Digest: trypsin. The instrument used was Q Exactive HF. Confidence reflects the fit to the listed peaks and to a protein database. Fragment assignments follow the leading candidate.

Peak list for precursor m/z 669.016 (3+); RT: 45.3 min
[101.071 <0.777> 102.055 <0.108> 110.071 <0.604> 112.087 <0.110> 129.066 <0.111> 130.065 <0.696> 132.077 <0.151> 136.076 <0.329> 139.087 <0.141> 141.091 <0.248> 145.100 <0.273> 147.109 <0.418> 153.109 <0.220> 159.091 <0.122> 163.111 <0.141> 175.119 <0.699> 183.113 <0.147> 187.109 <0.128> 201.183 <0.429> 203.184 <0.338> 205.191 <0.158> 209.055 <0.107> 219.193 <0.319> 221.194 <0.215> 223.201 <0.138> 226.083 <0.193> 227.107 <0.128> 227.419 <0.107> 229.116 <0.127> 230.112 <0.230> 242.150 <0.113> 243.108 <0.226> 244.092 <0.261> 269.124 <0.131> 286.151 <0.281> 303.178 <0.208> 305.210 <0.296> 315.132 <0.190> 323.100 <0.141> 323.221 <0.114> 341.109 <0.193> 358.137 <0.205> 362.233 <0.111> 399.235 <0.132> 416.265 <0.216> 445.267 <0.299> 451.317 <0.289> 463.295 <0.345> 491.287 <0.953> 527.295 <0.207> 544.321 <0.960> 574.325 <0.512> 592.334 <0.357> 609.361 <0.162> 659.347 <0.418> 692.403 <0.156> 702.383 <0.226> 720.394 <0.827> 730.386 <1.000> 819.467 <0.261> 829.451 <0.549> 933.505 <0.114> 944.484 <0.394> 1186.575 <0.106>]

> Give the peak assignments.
[(175.119, "y1"), (303.178, "y2"), (416.265, "y3"), (544.321, "y4"), (659.347, "y5"), (730.386, "y6"), (829.451, "y7"), (944.484, "y8"), (1186.575, "y10"), (491.287, "b1"), (592.334, "b2"), (720.394, "b3"), (819.467, "b4"), (933.505, "b5"), (286.151, "y2-NH3"), (399.235, "y3-NH3"), (527.295, "y4-NH3"), (574.325, "b2-H2O"), (702.383, "b3-H2O"), (463.295, "a1"), (692.403, "a3"), (230.112, "internal-TQ"), (242.150, "internal-QL"), (243.108, "internal-NQ"), (244.092, "internal-QD"), (315.132, "internal-ADQ"), (358.137, "internal-NQD"), (101.071, "immonium Q"), (112.087, "immonium R-NH3"), (159.091, "immonium W"), (305.210, "intact tag")]

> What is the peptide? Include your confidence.
  [iTRAQ8plex]-WTQVNQDVADQLQR | 0.99

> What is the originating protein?
Nesprin-2 (SYNE2, A0A452F2C5), residues 5343 to 5356 (not unique: other genes encoding it, 1).

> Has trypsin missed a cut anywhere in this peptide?
No.

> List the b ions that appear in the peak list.
b1, b2, b3, b4 and b5.